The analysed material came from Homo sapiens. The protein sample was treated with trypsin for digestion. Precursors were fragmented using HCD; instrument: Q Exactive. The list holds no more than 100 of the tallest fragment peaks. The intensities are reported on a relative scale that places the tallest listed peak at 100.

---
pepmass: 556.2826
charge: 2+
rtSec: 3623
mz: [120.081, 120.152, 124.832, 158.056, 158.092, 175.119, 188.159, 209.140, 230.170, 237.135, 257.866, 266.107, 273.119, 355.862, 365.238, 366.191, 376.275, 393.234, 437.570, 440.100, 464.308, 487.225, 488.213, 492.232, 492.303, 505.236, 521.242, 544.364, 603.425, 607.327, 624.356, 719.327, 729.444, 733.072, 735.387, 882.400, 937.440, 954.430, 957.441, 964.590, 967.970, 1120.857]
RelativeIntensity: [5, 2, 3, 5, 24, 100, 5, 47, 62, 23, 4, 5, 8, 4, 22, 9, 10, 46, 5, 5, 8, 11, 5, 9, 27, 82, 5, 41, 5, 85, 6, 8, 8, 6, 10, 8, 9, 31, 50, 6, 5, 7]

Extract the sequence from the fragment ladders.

Precursor m/z 556.2826 at 2+ works out to 1110.551 Da neutral mass.

Reading the y ions from the C-terminus, with water plus a proton (19.018) as the start:
y1 175.119: +156.101 = R
y(n) 505.236: +330.117 = a gap, not read here
y(n) 719.327: +214.091 = possibly D + V (order not shown)
What remains between the final y ion and the whole peptide (MH+)? 392.23 = Y with the terminal +229.16

Starting from a proton (1.007), the b series reads from the N-terminus:
b1 393.234: +392.227 = Y with the terminal +229.16
b2 492.303: +99.069 = V
b3 607.327: +115.024 = D
b4 735.387: +128.060 = Q
b6 937.440: +202.053 = possibly D + S (order not shown)
The last b ion falls 156.11 short of MH+ minus water, which corresponds to R

Result: (tmt)-YVDQ[gap 202.053]R, incomplete where a mass is shown.

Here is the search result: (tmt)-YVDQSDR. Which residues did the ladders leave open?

SD accounts for the 202.053 gap (calc. 202.059).
The peptide's calculated mass is 1110.551 Da.

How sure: highly likely
Interpreted peaks:
ion	m/z
y1	175.119
b3	607.327
y4	505.236
whole tag	230.170
b1	393.234
b2	492.303
y1-NH3	158.092
a1	365.238
y4-H2O	487.225
b4	735.387
b6	937.440
y6	719.327
y2-NH3	273.119
a2	464.308
y4-NH3	488.213